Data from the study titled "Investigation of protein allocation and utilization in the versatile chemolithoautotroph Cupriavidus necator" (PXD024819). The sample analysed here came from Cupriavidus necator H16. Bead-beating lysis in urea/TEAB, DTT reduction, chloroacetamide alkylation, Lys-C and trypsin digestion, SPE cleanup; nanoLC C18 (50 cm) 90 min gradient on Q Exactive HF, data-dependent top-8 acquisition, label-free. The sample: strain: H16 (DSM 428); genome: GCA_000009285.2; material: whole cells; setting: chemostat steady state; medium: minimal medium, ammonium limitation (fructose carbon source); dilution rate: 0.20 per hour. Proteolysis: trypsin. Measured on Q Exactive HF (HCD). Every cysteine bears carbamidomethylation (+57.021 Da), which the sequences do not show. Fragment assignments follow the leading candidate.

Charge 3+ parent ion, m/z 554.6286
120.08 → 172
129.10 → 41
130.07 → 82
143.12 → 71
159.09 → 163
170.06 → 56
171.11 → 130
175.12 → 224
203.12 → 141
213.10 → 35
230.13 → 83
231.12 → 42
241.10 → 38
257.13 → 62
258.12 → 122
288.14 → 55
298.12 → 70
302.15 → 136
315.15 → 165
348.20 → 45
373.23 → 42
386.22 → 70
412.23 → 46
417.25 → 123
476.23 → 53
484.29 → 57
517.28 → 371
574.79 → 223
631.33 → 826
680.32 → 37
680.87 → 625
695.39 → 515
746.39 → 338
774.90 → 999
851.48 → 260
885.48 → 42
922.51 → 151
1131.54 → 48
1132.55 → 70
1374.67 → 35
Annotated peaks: 175.12 y1 +R, 417.25 y3 +IE, 517.28 y8++, 574.79 y9++ +D, 631.33 y10++ +L, 680.87 y11++ +V, 746.39 y12++ +M, 774.90 y13++ +G, 171.11 b2 +LG, 302.15 b3 +M, 258.12 y4-NH3++, 885.48 y7-NH3, 1131.54 y9-NH3, 143.12 a2, 203.12 internal MV-CO, 231.12 internal MV, 288.14 internal GMV
Best candidate: LGMVLDMTLRDIER
Conf.: very strong
Calculated monoisotopic mass: 1660.8640 Da
Backbone bonds with an ion: 8 of 13
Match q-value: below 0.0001
Observed mass: 1660.864 Da
Likely interfering peptide: WAGVPFYLR [z=2] - 315.15 b3, 695.39 y5, 851.48 y7, 922.51 y8